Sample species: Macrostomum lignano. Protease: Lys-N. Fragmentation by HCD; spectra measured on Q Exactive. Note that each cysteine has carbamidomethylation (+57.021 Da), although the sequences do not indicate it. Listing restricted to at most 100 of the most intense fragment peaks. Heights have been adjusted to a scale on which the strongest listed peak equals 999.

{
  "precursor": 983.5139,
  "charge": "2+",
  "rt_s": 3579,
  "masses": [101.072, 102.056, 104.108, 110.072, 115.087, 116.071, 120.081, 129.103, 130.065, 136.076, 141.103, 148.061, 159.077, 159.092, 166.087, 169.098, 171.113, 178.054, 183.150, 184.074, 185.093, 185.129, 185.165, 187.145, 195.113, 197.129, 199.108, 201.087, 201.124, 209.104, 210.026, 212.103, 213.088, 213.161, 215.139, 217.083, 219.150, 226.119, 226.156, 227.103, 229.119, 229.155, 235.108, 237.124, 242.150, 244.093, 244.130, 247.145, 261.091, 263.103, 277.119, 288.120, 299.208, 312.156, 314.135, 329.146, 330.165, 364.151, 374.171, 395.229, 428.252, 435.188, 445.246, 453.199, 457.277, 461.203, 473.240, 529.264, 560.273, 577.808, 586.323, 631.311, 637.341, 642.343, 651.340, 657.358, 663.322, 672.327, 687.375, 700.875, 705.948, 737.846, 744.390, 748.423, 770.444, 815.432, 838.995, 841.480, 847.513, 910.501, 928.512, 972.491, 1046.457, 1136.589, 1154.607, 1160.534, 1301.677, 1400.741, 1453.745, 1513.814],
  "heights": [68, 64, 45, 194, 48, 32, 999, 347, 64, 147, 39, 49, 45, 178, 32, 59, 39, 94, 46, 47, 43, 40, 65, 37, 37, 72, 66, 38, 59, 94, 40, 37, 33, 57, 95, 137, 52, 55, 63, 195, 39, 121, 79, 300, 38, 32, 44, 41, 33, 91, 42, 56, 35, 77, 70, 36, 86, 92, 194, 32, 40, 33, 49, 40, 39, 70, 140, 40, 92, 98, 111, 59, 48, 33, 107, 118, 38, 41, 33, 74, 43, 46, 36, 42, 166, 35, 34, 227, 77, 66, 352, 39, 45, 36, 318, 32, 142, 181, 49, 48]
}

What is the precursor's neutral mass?
1965.013 Da. Working: subtract the proton mass 1.00728 from the m/z, then multiply by 2.

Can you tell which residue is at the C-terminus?
Alanine, written A.

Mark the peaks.
| m/z | ion |
|---|---|
| 101.072 | immonium Q |
| 102.056 | immonium E |
| 120.081 | immonium F |
| 159.077 | int. AS |
| 185.093 | int. SP |
| 185.129 | int. AL |
| 185.165 | int. VI-28 |
| 187.145 | int. IT-28 |
| 197.129 | int. IT-18 |
| 199.108 | b_2-17 |
| 201.087 | int. EA |
| 201.124 | int. SL |
| 213.161 | int. VI |
| 215.139 | int. IT |
| 217.083 | int. TD |
| 219.150 | int. FV-28 |
| 227.103 | int. PE |
| 235.108 | int. DF-28 |
| 237.124 | y_2 |
| 242.150 | int. LQ |
| 247.145 | int. FV |
| 263.103 | int. DF |
| 277.119 | int. EF |
| 312.156 | int. ITD-18 |
| 314.135 | int. SPE |
| 329.146 | int. QEA |
| 330.165 | int. ITD |
| 364.151 | int. TDF |
| 374.171 | int. PEF |
| 435.188 | y_4-18 |
| 453.199 | y_4 |
| 457.277 | b_4 |
| 461.203 | int. SPEF |
| 473.240 | int. PEFV |
| 577.808 | b_11(2+) |
| 586.323 | b_5 |
| 642.343 | b_12-18(2+) |
| 651.340 | b_12(2+) |
| 657.358 | b_6 |
| 687.375 | int. PEFVIT |
| 700.875 | b_13(2+) |
| 770.444 | b_7 |
| 841.480 | b_8 |
| 910.501 | b_9-18 |
| 928.512 | b_9 |
| 1136.589 | b_11-18 |
| 1154.607 | b_11 |
| 1301.677 | b_12 |
| 1400.741 | b_13 |

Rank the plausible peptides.
1. KSLQEALASPEFVITDFA (confidence 99%)

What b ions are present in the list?
b4, b5, b6, b7, b8, b9, b11, b12 and b13.

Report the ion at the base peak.
The peak at m/z 120.081 is immonium F: the immonium ion of phenylalanine.

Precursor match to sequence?
The deviation from the calculated m/z of 983.5120 is +1.9 ppm.

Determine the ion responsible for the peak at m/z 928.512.
You are looking at b_9 at m/z 928.512, which corresponds to the first 9 residues (KSLQEALAS), charge 1+.